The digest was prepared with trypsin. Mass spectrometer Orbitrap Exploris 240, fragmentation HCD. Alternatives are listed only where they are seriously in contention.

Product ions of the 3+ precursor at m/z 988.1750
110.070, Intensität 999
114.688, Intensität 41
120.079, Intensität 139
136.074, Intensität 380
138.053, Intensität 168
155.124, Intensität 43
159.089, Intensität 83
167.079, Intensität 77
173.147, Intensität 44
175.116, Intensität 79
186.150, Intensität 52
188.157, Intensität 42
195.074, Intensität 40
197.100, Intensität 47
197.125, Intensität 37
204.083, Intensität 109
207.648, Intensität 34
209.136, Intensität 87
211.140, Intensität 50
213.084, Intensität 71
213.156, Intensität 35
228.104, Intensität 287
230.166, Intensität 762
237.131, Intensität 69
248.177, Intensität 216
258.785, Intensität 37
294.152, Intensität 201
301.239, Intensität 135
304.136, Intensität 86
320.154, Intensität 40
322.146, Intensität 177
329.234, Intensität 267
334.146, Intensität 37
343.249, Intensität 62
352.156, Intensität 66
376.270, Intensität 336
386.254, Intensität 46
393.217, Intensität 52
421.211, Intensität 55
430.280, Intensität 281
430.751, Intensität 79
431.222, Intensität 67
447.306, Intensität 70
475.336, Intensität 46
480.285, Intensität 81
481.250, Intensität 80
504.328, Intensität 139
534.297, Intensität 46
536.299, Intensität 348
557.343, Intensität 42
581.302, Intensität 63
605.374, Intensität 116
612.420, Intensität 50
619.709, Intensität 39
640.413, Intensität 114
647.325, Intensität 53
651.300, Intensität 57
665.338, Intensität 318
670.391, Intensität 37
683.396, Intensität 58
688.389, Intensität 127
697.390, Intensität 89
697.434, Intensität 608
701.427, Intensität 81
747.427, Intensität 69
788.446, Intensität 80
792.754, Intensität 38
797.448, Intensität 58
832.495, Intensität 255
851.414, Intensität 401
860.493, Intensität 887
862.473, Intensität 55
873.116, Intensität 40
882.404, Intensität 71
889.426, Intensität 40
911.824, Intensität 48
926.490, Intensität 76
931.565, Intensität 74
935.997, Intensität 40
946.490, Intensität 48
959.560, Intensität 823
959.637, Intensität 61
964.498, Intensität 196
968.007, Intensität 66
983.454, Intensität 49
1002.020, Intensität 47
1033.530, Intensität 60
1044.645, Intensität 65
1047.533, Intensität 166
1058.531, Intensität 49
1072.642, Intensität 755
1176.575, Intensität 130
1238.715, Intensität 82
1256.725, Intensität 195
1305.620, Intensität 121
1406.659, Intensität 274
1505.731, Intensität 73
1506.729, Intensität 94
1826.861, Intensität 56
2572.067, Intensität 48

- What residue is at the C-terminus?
  Lysine [K].

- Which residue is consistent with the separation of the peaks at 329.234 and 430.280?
  The spacing of 101.046 matches threonine (T), whose residue mass is 101.048.

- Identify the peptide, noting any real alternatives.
  [TMT6plex]-VTPLGYVLPSHVTEEM[Oxidation]LWEC[Carbamidomethyl]K[TMT6plex] (99%)

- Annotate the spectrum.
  [(110.070, "immonium H"), (860.493, "b6"), (959.560, "b7"), (230.166, "tag ion"), (1072.642, "b8"), (697.434, "b5"), (851.414, "y4"), (136.074, "immonium Y"), (536.299, "y2"), (376.270, "y1"), (665.338, "y3"), (430.280, "b2"), (1406.659, "y9-CH4SO"), (329.234, "b1"), (832.495, "a6"), (964.498, "y5"), (1256.725, "b10"), (322.146, "internal PSH"), (1047.533, "y6-CH4SO"), (301.239, "a1"), (1176.575, "y7-CH4SO"), (688.389, "b11-H2O++"), (1305.620, "y8-CH4SO"), (640.413, "b4"), (1506.729, "y10-CH4SO isotope"), (697.390, "b11++"), (209.136, "internal HV-CO"), (304.136, "internal PSH-H2O"), (159.089, "immonium W"), (1238.715, "b10-H2O"), (788.446, "b13-H2O++"), (926.490, "b15++"), (931.565, "a7"), (1505.731, "y10-CH4SO"), (237.131, "internal HV"), (431.222, "internal PLGY"), (1044.645, "a8"), (797.448, "b13++"), (651.300, "internal PSHVTE"), (1826.861, "y13-CH4SO"), (421.211, "internal PSHV"), (647.325, "y3-H2O"), (612.420, "a4"), (211.140, "internal PL"), (946.490, "y5-H2O"), (320.154, "internal GYV"), (213.156, "internal VL")]

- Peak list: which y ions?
  y1, y2, y3, y4 and y5.